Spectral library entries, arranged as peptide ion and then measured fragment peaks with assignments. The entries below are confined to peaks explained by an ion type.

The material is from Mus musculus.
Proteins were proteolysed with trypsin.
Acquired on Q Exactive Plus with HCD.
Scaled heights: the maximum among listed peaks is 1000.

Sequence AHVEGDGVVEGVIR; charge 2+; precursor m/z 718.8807
110.072   155 = H immonium;
175.119   106 = y1;
181.109   155 = a2;
209.104   1000 = b2;
237.135   46 = internal HV;
288.205   27 = y2;
290.161   26 = b3-18;
308.172   366 = b3;
437.216   105 = b4;
444.295   65 = y4;
573.336   34 = y5;
609.266   36 = b6;
672.401   55 = y6;
683.365   94 = y13(2+);
765.351   35 = b8;
828.496   186 = y8;
943.514   39 = y9;
1000.544   226 = y10;
1111.569   43 = y11-18;
1129.587   395 = y11;
1228.659   482 = y12
Assignment confidence: 99%

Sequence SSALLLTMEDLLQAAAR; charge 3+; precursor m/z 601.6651
157.061   79 = b2-18;
175.120   296 = y1;
185.129   102 = internal AL;
199.181   156 = internal LL-28;
205.100   167 = internal TM-28;
215.141   73 = internal LT;
227.176   113 = internal LL;
228.099   376 = b3-18;
233.095   137 = internal TM;
242.151   72 = internal LQ;
246.109   340 = b3;
246.157   177 = y2;
261.092   78 = internal ME;
315.191   105 = y6(2+);
317.194   274 = y3;
341.183   150 = b4-18;
359.193   197 = b4;
388.232   573 = y4;
454.270   120 = b5-18;
472.277   158 = b5;
477.165   93 = internal TMED;
499.266   138 = y5-17;
516.289   1000 = y5;
629.374   595 = y6;
742.458   121 = y7;
857.485   189 = y8;
986.526   232 = y9;
1117.565   117 = y10;
1218.617   102 = y11
Assignment confidence: 99%

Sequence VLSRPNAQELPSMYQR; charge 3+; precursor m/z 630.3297
136.076   58 = Y immonium;
157.097   35 = internal PS-28;
175.119   77 = y1;
185.092   40 = internal PS;
185.165   242 = a2;
213.160   121 = b2;
258.109   81 = internal QE;
391.187   223 = y6(2+);
433.748   67 = b8(2+);
456.294   36 = b4;
466.243   47 = y3;
498.268   98 = b9(2+);
597.281   67 = y4;
667.389   48 = b6;
684.314   150 = y5;
738.429   53 = b7;
764.347   40 = y6-17;
781.368   1000 = y6;
838.915   140 = y14(2+);
866.487   89 = b8;
894.453   68 = y7;
967.533   70 = a9;
995.529   425 = b9;
1023.495   58 = y8;
1080.619   36 = a10;
1108.616   104 = b10
Assignment confidence: 99%

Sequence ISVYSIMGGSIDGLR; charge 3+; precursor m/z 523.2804
136.076   453 = Y immonium;
173.129   489 = a2;
175.119   546 = y1;
183.114   179 = b2-18;
201.124   534 = b2;
345.225   451 = y3;
573.339   200 = y5;
717.383   177 = y7;
774.414   1000 = y8;
905.450   145 = y9
Assignment confidence: 99%